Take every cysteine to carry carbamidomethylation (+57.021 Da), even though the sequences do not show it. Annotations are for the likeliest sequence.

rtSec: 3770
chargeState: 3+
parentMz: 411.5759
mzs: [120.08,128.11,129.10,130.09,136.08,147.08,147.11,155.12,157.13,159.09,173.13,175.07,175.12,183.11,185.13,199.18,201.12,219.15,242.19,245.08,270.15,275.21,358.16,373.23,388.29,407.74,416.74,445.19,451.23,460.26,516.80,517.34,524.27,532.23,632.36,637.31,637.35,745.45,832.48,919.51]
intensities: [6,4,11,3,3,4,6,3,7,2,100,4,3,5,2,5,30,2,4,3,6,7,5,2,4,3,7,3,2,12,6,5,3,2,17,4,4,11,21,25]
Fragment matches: y1 +K = 147.11, y2 +K = 275.21, y3 +L = 388.29, y4 +E = 517.34, y5 +D = 632.36, y6 +L = 745.45, y6^2 = 373.23, y7 +S = 832.48, y7^2 = 416.74, y8 +S = 919.51, y8^2 = 460.26, y9^2 +L = 516.80, b2 +SL = 201.12, y1-H2O = 129.10, y1-NH3 = 130.09, y7-H2O^2 = 407.74, b2-H2O = 183.11, a2 = 173.13, internal SS-CO = 147.08, internal SS = 175.07, internal LK = 242.19, internal DE = 245.08, internal LDE = 358.16, internal SLDE = 445.19
Matches:
#1 SLLSSLDELKK, 0.99
Molecular formula: C54H97N13O19 | Error: +2.8 ppm | Residues whose order the peaks leave open: S1-L2

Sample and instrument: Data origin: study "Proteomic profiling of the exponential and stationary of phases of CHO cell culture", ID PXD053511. The sample was prepared from Cricetulus griseus. Recorded for this sample: strain: CHO-K1GS (non-antibody producing); material: cell pellet; medium: CD FortiCHO with 4 mM L-glutamine; treatment: cycloheximide before harvest; dose: 100 µg/ml for 5 min; time: 96 h (exponential phase). Digestion was done with trypsin. Acquisition: HCD on Orbitrap Eclipse.